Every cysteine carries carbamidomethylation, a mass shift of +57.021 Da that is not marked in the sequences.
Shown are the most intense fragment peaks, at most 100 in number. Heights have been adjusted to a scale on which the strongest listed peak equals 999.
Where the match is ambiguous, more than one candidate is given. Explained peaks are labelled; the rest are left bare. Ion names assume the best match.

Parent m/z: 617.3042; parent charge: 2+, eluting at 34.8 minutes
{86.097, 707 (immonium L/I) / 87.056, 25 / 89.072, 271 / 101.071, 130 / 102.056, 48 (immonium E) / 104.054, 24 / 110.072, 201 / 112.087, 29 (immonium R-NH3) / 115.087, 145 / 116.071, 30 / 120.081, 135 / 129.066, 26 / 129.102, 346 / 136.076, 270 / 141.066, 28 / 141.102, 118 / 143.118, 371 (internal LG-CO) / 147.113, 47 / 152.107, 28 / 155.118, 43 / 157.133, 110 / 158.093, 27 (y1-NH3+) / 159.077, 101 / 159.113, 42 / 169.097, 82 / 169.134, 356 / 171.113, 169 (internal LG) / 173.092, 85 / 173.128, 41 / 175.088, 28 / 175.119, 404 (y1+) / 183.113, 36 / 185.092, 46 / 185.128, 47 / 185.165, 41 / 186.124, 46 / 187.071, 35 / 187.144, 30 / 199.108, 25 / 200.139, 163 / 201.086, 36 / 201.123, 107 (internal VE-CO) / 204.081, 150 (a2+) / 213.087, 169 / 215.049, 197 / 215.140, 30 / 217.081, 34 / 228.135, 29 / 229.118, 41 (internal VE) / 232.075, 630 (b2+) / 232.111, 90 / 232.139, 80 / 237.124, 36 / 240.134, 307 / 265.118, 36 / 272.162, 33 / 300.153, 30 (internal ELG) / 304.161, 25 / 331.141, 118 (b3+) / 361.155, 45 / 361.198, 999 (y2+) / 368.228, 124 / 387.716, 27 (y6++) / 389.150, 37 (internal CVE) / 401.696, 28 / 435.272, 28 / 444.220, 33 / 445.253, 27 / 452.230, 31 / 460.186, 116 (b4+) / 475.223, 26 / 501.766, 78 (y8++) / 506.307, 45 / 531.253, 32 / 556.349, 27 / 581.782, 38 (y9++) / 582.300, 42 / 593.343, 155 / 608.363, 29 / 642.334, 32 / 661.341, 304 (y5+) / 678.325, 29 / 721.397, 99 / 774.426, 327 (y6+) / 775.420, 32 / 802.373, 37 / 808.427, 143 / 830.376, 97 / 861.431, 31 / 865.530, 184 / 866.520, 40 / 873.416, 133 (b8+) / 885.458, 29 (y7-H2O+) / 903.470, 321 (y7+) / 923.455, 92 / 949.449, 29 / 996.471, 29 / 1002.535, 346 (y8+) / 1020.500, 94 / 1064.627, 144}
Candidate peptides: {"ACVELGKDWR": 0.99}
Calculated monoisotopic mass: 1232.5972 Da
Mass error: -2.7 ppm
Share of listed intensity explained: 48%
Cleavages seen: 7 of 9
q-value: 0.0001
Protein: ATP-dependent protease subunit HslV (hslV, Q1D802)
Residues: 78-87
Organism: Myxococcus xanthus
Neutral mass: 1232.594 Da
Likely co-fragmented peptide: GKEGHSAYPDSGASAIFR (3+), giving 186.124 = b2+, 435.272 = y3+, 506.307 = y4+, 593.343 = y5+, 721.397 = y7+, 808.427 = y8+, 830.376 = b8+, 923.455 = y9+

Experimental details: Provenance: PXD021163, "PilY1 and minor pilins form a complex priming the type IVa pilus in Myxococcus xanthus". The biological material was derived from Myxococcus xanthus DK 1622. Sample details: strain: DK1622 derivative. Protein cleavage by trypsin. Instrument | Q Exactive.